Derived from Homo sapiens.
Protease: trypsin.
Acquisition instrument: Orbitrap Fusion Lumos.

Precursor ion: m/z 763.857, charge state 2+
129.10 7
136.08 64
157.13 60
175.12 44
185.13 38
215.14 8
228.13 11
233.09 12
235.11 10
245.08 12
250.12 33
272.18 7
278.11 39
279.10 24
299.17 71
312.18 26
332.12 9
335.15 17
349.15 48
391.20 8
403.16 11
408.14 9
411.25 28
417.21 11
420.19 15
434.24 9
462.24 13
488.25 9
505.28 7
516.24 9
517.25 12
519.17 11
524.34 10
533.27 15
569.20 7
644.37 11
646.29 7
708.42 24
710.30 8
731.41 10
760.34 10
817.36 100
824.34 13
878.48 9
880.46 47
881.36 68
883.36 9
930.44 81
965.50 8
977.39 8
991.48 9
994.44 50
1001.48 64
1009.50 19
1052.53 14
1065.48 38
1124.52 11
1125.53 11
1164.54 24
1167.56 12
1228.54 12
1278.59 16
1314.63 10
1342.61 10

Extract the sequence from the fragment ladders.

The precursor ion (m/z 763.857, charge 2+) has a neutral mass of 1525.699 Da.

y ladder, starting at 19.018 for water plus a proton, read from the C-terminus:
y1 175.12: +156.10 = R
y2 335.15: +160.03 = C(+57.02)
y ion 710.30: +375.15 = an unread stretch
y ion 824.34: +114.04 = N
y ion 881.36: +57.02 = G
y ion 994.44: +113.08 = L/I
y ion 1065.48: +71.04 = A
y ion 1228.54: +163.06 = Y
Last y ion to MH+: 298.17 = an unread stretch

b series, read from the N-terminus, beginning at a proton (1.007):
b2 185.13: +184.12 = a gap that may be A + L/I (this step gives no order)
b3 299.17: +114.04 = N
b4 462.24: +163.07 = Y
b5 533.27: +71.03 = A

Putting the steps together: {184.12}NYALGN{375.15}C[Carbamidomethyl]R. This is not a full sequence. Any L could be I.

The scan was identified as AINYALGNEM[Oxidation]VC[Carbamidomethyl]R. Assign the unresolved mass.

184.12 Da is AI, whose residues add up to 184.121.
375.15 Da is EM[Oxidation]V, whose residues add up to 375.146.
Whole peptide: calculated 1525.702 Da, measured 1525.699.

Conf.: 0.99
Peaks accounted for: y1 (175.12) | y2 (335.15) | y5 (710.30) | y6 (824.34) | y7 (881.36) | y8 (994.44) | y9 (1065.48) | y10 (1228.54) | b2 (185.13) | b3 (299.17) | b4 (462.24) | b5 (533.27) | y4-CH4SO (517.25) | y6-CH4SO (760.34) | y7-CH4SO (817.36) | y8-CH4SO (930.44) | y9-CH4SO (1001.48) | y10-CH4SO (1164.54) | y11-CH4SO (1278.59) | b5-NH3 (516.24) | a2 (157.13) | a4 (434.24) | a5 (505.28) | int NYA (349.15) | int INY (391.20) | imm. Y (136.08)